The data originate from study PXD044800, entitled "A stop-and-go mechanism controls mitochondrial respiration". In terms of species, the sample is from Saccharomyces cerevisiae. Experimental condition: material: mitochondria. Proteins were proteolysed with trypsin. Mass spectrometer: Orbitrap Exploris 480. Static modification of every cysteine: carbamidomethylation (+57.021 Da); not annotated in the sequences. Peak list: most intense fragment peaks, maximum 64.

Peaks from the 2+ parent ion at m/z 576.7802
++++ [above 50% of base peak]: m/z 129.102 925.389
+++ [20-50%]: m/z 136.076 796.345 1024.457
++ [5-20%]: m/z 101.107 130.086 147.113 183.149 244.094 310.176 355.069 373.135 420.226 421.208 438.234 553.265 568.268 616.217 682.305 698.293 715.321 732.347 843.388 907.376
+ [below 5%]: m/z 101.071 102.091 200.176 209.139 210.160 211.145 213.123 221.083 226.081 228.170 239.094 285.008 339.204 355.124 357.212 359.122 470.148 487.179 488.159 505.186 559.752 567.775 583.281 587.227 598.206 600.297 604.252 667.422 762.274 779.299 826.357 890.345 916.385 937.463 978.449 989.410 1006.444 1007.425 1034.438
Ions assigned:
m/z 147.11: y1 +K
m/z 310.18: y2 +Y
m/z 438.23: y3 +Q
m/z 553.27: y4 +D
m/z 682.31: y5 +E
m/z 796.35: y6 +N
m/z 925.39: y7 +E
m/z 1024.46: y8 +V
m/z 228.17: b2 +KV
m/z 357.21: b3 +E
m/z 600.30: b5 +NE
m/z 715.32: b6 +D
m/z 843.39: b7 +Q
m/z 1006.44: b8 +Y
m/z 129.10: y1-18
m/z 130.09: y1-17
m/z 420.23: y3-18
m/z 421.21: y3-17
m/z 907.38: y7-18
m/z 1007.43: y8-17
m/z 210.16: b2-18
m/z 211.15: b2-17
m/z 339.20: b3-18
m/z 698.29: b6-17
m/z 826.36: b7-17
m/z 989.41: b8-17
m/z 101.11: a1
m/z 200.18: a2
m/z 978.45: a8
m/z 567.78: precursor-18^2+
m/z 568.27: precursor-17^2+
m/z 226.08: internal EN-18
m/z 244.09: internal EN
m/z 355.12: internal ENE-18
m/z 359.12: internal NED
m/z 373.14: internal ENE
m/z 487.18: internal NEDQ
m/z 488.16: internal ENED
m/z 101.07: immonium Q
m/z 136.08: immonium Y
Proposed sequence: KVENEDQYK
Certainty: 99%
Mods: none
Theoretical neutral mass: 1151.5459 Da
Explained intensity: 84%
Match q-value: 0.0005
Source protein: Cytochrome c oxidase subunit 6, mitochondrial (COX6, P00427)
Cleavage: one end was not made by the enzyme
Order not shown by the fragments: none